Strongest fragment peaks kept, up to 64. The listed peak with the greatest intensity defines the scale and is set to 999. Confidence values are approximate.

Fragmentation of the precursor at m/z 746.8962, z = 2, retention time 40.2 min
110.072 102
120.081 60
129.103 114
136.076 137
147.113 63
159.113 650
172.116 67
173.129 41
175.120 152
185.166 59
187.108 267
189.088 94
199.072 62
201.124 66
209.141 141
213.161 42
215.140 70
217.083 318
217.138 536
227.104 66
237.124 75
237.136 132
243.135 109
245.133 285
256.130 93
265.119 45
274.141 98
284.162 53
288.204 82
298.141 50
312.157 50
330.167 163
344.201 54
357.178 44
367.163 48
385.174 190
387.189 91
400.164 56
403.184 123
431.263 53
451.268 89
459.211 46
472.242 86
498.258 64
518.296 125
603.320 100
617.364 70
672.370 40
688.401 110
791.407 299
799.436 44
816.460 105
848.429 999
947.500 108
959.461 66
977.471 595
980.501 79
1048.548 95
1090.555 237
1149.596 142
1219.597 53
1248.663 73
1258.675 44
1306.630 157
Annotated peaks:
129.103  y1-H2O
147.113  y1
217.138  a2
245.133  b2
344.201  b3
431.263  y5
518.296  y6
617.364  y7
672.370  y14-H2O 2+
688.401  y8
799.436  y9-NH3
816.460  y9
947.500  y10
1048.548  y11
1149.596  y12
1248.663  y13
Candidates, best first:
  MIVTTMQAVSGAGVK (very strong, 99%)
Modified residues: none; Elemental formula: C63H113N17O20S2; Theoretical neutral mass: 1491.7789 Da; Matched intensity: 23%; Observed mass: 1491.778 Da; Order not fixed by the main ion series: M1-I2, G11-V14

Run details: Sample conditions: organism: mouse cecal microbiota; treatment: 100% U-13C glucose labelling; medium: deoxygenated M9 medium with 0.3 g/L sodium thioglycolate; setting: anaerobic incubation. Proteolysis: trypsin. Instrument and fragmentation method: Orbitrap Fusion Lumos, HCD.